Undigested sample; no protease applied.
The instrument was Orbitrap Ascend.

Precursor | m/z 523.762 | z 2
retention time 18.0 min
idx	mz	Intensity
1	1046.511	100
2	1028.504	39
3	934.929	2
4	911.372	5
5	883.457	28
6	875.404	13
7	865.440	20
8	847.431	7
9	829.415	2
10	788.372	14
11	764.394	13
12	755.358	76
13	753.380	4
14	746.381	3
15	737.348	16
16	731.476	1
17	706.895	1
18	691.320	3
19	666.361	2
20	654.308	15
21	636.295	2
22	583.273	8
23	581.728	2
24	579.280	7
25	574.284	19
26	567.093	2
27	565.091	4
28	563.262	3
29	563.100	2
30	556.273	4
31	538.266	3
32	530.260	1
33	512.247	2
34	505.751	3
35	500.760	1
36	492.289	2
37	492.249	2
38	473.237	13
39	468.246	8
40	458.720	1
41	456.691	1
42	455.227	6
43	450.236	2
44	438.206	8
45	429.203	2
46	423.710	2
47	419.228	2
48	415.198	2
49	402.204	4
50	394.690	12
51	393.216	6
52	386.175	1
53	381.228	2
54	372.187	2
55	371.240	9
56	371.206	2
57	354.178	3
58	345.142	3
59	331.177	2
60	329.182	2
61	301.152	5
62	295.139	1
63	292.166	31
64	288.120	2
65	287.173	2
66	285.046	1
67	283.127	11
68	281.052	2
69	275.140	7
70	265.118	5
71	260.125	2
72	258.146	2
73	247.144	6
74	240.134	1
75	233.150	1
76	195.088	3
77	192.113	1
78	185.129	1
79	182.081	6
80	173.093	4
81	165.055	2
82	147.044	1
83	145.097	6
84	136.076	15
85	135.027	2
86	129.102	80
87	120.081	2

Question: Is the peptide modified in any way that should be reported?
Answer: The answer is no.

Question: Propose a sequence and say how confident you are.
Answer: YKTADGKTY - 0.99

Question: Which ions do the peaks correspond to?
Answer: 1046.51 is p, 755.36 is y7, 292.17 is b2, 883.46 is y8, 865.44 is b8, 737.35 is y7-H2O, 136.08 is Y immonium, 654.31 is y6, 764.39 is b7, 283.13 is y2, 468.25 is y4, 583.27 is y5, 275.14 is b2-NH3, 579.28 is b5, 847.43 is b8-H2O, 393.22 is b3, 182.08 is y1, 265.12 is y2-H2O, 301.15 is internal DGK, 746.38 is b7-H2O, 345.14 is internal TADG, 288.12 is internal TAD, 287.17 is internal GKT, 372.19 is internal ADGK, 450.24 is y4-H2O, 636.30 is b6

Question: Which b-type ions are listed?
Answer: b2, b3, b5, b6, b7 and b8.

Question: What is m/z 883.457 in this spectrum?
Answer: It is y8 at m/z 883.457: the last 8 residues (KTADGKTY), charge 1+.

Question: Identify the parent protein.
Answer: Transcription elongation regulator 1 (TCERG1, O14776), residues 438 to 446.